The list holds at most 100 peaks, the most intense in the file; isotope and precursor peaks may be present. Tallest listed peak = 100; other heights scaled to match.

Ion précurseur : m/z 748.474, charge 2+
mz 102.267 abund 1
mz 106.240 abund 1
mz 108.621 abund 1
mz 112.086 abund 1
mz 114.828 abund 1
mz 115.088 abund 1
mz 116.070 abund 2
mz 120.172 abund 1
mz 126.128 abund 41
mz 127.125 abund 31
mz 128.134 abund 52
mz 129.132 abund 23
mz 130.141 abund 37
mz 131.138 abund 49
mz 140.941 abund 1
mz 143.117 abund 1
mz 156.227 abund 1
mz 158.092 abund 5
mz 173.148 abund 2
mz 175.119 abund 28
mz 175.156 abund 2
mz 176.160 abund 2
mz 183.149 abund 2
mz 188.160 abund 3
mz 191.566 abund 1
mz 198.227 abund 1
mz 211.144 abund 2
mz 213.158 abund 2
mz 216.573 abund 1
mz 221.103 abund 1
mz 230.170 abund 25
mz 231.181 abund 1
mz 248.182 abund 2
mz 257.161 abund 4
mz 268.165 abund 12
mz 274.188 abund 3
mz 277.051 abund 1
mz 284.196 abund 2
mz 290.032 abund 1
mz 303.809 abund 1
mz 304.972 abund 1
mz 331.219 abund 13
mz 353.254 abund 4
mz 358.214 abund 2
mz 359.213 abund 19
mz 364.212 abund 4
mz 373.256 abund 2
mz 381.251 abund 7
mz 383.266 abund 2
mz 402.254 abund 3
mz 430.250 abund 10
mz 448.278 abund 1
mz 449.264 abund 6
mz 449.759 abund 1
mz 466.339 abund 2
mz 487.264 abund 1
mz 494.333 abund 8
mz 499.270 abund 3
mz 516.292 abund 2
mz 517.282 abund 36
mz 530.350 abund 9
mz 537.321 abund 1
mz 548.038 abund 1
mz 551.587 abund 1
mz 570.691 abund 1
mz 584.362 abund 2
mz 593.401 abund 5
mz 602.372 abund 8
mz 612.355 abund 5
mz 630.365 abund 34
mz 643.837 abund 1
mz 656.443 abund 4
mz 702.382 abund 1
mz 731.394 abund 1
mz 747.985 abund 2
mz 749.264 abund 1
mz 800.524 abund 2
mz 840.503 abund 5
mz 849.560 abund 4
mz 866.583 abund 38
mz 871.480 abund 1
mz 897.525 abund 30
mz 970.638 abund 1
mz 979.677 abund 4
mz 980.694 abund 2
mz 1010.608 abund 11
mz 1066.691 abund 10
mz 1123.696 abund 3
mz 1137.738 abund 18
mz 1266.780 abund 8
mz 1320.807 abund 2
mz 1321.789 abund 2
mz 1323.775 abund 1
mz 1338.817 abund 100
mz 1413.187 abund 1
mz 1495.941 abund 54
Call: (tmt)-EASIPLGILVVR - confident, 99%
Intensity explained: 76%
Protein's organism: Mus musculus
Residues the ladder does not order: P5-L6
Annotation: 1495.941 (parent); 128.134 (reporter ion); 131.138 (reporter ion); 126.128 (reporter ion); 866.583 (y8); 130.141 (reporter ion); 517.282 (b3); 630.365 (b4); 127.125 (reporter ion); 897.525 (b7); 175.119 (y1); 230.170 (tag ion); 129.132 (reporter ion); 359.213 (b1); 1137.738 (y11); 331.219 (a1); 268.165 (int. PLG); 1010.608 (b8); 1066.691 (y10); 430.250 (b2); 602.372 (a4); 494.333 (int. PLGIL); 381.251 (int. IPLG); 593.401 (int. PLGILV); 158.092 (y1-NH3); 840.503 (b6); 612.355 (b4-H2O); 257.161 (y2-NH3); 656.443 (y6); 849.560 (y8-NH3); 1123.696 (b9); 402.254 (a2); 274.188 (y2); 499.270 (b3-H2O); 284.196 (int. LGI); 213.158 (int. LV); 383.266 (int. GILV); 183.149 (int. IP-CO); 211.144 (int. IP); 373.256 (y3); 112.086 (immonium R-NH3)

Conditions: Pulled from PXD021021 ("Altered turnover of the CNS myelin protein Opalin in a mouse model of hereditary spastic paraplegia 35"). The sample was taken from Mus musculus. Conditions of this sample: material: brain myelin; mixed conditions: wild type and FA2H knockout at 6, 13 and 17 months. Proteins were digested with trypsin. These spectra were measured on LTQ Orbitrap Velos. Where isotope peaks gave a fragment's charge, it was converted to its singly charged m/z.